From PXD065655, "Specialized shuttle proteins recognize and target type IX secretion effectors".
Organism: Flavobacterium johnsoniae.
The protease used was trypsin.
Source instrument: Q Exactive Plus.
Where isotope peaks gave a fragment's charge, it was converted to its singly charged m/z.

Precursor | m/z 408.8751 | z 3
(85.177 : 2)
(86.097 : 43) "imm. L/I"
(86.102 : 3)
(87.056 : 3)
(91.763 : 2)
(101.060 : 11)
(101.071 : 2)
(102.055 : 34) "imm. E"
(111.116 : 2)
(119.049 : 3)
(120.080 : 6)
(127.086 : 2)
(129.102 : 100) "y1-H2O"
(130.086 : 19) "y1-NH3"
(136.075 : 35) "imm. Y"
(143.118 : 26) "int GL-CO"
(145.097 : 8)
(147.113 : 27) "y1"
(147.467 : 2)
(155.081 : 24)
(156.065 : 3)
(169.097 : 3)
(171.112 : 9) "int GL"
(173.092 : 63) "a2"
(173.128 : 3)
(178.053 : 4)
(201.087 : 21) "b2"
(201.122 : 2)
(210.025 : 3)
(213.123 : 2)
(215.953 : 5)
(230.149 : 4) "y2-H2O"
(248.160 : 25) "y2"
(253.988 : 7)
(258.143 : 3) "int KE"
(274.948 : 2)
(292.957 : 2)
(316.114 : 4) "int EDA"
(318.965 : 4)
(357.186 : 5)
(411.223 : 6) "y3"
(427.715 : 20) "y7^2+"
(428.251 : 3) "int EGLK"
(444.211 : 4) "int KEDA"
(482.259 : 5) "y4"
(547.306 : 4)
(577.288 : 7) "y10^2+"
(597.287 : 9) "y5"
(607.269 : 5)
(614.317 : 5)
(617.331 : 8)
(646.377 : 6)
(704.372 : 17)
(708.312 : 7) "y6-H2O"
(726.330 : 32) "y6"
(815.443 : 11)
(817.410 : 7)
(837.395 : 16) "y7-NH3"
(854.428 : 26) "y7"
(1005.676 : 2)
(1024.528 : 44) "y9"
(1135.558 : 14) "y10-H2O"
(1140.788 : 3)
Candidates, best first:
1. AEGLKEDAYTK: 0.99
Molecular formula: C53H85N13O20
Share of listed intensity explained: 77%
Bond coverage: 9 of 10
Measured neutral mass: 1223.603 Da
Residues whose order the peaks leave open: G3-L4